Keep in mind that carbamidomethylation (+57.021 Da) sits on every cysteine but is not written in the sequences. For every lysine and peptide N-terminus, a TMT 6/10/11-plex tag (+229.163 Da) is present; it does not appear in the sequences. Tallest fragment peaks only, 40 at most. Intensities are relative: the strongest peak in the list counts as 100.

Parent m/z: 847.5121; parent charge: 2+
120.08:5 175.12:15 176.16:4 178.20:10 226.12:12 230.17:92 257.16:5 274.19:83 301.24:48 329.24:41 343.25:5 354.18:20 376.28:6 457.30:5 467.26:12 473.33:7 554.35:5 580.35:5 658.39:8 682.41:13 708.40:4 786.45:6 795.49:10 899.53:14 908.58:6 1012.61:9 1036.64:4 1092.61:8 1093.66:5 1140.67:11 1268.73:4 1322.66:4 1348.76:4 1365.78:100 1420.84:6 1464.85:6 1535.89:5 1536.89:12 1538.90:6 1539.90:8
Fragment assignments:
ion	m/z
y1 +R	175.12
y2 +V	274.19
y6	658.39
y7 +Q	786.45
y8 +L	899.53
y9 +I	1012.61
y10 +Q	1140.67
y11 +Q	1268.73
y12 +P	1365.78
b1 +V	329.24
b3 +PQ	554.35
b4 +Q	682.41
b5 +I	795.49
b6 +L	908.58
b7 +Q	1036.64
b8 +G	1093.66
b11 +LVD	1420.84
y2-NH3	257.16
y12-NH3	1348.76
a1	301.24
internal PQ	226.12
internal PQQ	354.18
internal PQQI	467.26
internal PQQIL	580.35
internal PQQILQ	708.40
tag ion	230.17
Top candidate: VPQQILQGLVDVR
ID confidence: very high
Lower-ranked matches: none in contention
Modifications: only the fixed ones
Calculated monoisotopic mass: 1693.0089 Da
Precursor error: +0.4 ppm
Cleavages seen: 10 of 12
Source protein: Monoacylglycerol lipase ABHD6 (Abhd6, Q8R2Y0)
Taxon: Mus musculus

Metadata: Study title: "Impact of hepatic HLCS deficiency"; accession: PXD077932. The sample was sourced from Mus musculus. Sample conditions: run type: fraction series; material: liver; genotype: Hlcs floxed; time: 24 h fasted; tmt mix: eGFP-injected control and iCre-injected Hlcs liver knockout; fraction: 12. Proteins were subjected to digestion with trypsin. Mass spectrometer: Orbitrap Fusion Lumos. Fragmentation method: HCD.